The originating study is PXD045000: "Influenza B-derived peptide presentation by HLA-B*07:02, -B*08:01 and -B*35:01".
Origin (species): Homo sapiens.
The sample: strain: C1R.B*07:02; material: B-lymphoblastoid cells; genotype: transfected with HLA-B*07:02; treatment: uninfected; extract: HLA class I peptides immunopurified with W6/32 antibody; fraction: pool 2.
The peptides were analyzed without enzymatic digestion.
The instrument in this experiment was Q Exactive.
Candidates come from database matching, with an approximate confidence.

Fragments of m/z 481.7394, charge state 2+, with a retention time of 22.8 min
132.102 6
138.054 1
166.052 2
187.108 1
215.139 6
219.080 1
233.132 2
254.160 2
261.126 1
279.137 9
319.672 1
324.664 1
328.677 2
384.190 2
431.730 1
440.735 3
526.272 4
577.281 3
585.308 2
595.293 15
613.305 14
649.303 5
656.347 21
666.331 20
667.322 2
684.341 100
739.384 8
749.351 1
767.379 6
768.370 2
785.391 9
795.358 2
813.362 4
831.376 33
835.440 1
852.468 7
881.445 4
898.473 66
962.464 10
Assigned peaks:
132.10	y1
279.14	y2
254.16	b2
526.27	b5
613.31	b6
684.34	b7
831.38	b8
215.14	y2-CH4SO
261.13	y2-H2O
595.29	b6-H2O
666.33	b7-H2O
767.38	b8-CH4SO
813.36	b8-H2O
585.31	a6
656.35	a7
962.46	parent
219.08	internal AM(+15.99)
Leading candidate: RPNGTSAM(+15.99)L (prob. 0.99)
PTMs: oxidation on M8 | Chemical formula: C38H67N13O14S | Theoretical neutral mass: 961.4651 Da | Precursor error: -0.9 ppm | Bonds covered: 5 of 8